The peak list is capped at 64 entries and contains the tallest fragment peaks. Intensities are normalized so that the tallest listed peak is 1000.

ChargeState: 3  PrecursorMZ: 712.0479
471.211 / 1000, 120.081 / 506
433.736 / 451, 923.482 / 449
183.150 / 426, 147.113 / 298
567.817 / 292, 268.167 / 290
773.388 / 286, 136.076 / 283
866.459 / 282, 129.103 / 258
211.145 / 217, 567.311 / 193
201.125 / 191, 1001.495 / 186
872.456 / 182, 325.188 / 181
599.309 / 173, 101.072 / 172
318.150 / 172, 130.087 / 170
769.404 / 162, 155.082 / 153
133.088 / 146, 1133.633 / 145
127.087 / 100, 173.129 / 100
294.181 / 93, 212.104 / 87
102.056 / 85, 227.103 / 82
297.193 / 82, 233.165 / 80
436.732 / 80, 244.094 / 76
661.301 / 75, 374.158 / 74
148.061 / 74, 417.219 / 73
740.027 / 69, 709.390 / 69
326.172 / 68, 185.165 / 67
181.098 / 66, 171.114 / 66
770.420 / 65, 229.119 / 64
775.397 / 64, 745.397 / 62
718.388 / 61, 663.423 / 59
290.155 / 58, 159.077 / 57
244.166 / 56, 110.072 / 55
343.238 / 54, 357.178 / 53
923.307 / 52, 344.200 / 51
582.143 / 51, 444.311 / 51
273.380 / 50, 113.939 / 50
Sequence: M(ox)GLVDQLVEPLGPGLKPPEE 0.99
Monoisotopic mass: 2133.1028 Da | Mass error: +8.9 ppm | Intensity explained: 65% | Cleavages seen: 12 of 19 | Protein's organism: Homo sapiens | Neutral mass: 2133.122 Da | Residues whose order the peaks leave open: M1-L3, D5-L7, P10-L11, G14-L15, P18-E19
Matched peaks:
  101.07 immonium Q
  102.06 immonium E
  127.09 int GP-CO
  148.06 y1
  155.08 int GP
  171.11 int GL
  183.15 int PL-CO
  201.13 int VE-CO
  211.15 int PL
  212.10 int GPG
  227.10 int EP
  229.12 int VE
  244.09 int DQ
  268.17 int PLG
  290.16 a3
  318.15 b3
  325.19 int LGPG
  326.17 int VEP
  357.18 int DQL
  374.16 y3
  417.22 b4
  433.74 y8++
  471.21 y4
  567.31 y11++
  599.31 y5
  709.39 b7-CH4SO
  745.40 a7
  769.40 y7
  773.39 b7
  866.46 y8
  872.46 b8
  923.48 y9
  1001.50 b9
  1133.63 y11

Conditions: Material from Homo sapiens was analysed. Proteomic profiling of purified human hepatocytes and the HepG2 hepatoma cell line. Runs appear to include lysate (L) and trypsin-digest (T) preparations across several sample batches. Experimental condition: method: Q Exactive, LC-MS/MS. The peptide ions were fragmented by HCD.